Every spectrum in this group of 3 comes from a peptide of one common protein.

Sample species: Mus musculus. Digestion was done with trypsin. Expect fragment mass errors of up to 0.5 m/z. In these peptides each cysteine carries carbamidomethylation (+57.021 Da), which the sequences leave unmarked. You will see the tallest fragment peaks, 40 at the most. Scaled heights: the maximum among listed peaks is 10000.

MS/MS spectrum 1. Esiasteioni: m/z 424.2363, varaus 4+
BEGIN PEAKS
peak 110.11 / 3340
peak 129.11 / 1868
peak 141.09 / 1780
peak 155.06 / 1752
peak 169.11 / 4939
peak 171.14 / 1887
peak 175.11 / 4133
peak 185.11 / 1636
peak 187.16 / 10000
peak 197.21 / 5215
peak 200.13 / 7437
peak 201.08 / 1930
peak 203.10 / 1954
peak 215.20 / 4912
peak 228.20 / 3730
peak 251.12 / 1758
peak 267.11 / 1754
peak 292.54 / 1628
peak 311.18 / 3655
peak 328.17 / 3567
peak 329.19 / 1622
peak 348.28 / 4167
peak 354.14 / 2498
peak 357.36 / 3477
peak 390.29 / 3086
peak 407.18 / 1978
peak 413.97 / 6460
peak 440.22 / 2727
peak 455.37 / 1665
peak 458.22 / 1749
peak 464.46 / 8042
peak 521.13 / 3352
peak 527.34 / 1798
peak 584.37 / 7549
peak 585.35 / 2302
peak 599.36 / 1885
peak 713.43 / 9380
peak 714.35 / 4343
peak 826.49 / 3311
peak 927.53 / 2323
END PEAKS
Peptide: NITEPVITLEGHSKR
Conf.: very high
What each peak is: y1 175.11 | y3 390.29 | y4 527.34 | y5 584.37 | y6 713.43 | y6 2+ 357.36 | y7 826.49 | y7 2+ 413.97 | y8 927.53 | y8 2+ 464.46 | y9 2+ 521.13 | b2 228.20 | b4 458.22 | y8-H2O 2+ 455.37 | b3-H2O 311.18 | b4-H2O 440.22 | a2 200.13 | imm. H 110.11 | y5 M+1 585.35 | y6 M+1 714.35

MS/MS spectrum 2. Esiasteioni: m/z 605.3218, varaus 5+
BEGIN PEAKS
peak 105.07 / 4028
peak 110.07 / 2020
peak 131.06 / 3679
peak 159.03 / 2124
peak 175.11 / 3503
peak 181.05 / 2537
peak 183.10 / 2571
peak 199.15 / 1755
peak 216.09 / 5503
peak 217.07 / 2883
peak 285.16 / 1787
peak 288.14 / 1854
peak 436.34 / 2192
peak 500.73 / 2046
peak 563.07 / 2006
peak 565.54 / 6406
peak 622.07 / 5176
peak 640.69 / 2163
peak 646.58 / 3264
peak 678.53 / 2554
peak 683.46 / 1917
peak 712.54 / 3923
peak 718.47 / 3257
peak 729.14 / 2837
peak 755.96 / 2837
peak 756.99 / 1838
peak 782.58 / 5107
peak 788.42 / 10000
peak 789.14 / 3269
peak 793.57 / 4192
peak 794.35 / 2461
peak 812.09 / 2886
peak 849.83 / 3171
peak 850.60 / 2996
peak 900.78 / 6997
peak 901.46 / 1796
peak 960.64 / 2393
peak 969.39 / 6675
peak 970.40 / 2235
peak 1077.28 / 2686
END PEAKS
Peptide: SQSASEAPLSQHTLETLLEEIKALRDR
Conf.: very high
What each peak is: y1 175.11 | y8 2+ 500.73 | y9 2+ 565.54 | y10 2+ 622.07 | y11 2+ 678.53 | y12 2+ 729.14 | y13 2+ 793.57 | y14 2+ 849.83 | y15 2+ 900.78 | y16 2+ 969.39 | y16 3+ 646.58 | y18 3+ 718.47 | y19 3+ 755.96 | y20 3+ 788.42 | y21 3+ 812.09 | b2 216.09 | b2-NH3 199.15 | b3-H2O 285.16 | y7 2+ or b9 2+ 436.34 | imm. H 110.07

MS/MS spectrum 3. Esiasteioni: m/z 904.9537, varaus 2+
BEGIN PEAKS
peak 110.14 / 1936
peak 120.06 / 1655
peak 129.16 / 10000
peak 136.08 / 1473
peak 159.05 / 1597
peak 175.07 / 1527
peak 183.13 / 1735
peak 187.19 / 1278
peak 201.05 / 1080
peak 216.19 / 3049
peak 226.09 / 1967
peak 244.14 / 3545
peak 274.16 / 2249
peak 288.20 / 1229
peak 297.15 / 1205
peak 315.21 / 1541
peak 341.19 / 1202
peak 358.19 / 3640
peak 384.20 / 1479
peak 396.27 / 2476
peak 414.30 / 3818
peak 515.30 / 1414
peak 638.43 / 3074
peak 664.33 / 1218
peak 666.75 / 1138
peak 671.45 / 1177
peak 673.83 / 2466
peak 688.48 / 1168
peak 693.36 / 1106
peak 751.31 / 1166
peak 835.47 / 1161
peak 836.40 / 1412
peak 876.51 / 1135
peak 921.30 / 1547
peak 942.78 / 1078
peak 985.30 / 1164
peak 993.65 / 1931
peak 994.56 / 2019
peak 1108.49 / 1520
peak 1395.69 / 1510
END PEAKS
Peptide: VSKVTWDSAFCAVNPK
Conf.: very high
What each peak is: y2 244.14 | y3 358.19 | y6 688.48 | y7 835.47 | y9 993.65 | y10 1108.49 | y12 1395.69 | b2 187.19 | b3 315.21 | b4 414.30 | b5 515.30 | y1-H2O 129.16 | y2-H2O 226.09 | y3-NH3 341.19 | b3-H2O 297.15 | b4-H2O 396.27 | imm. F 120.06 | imm. W 159.05

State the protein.
Coronin-6 (Coro6, Q920M5).

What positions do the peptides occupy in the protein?
VSKVTWDSAFCAVNPK (30-45), NITEPVITLEGHSKR (119-133), SQSASEAPLSQHTLETLLEEIKALRDR (422-448).

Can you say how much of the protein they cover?
58/471 residues (12%).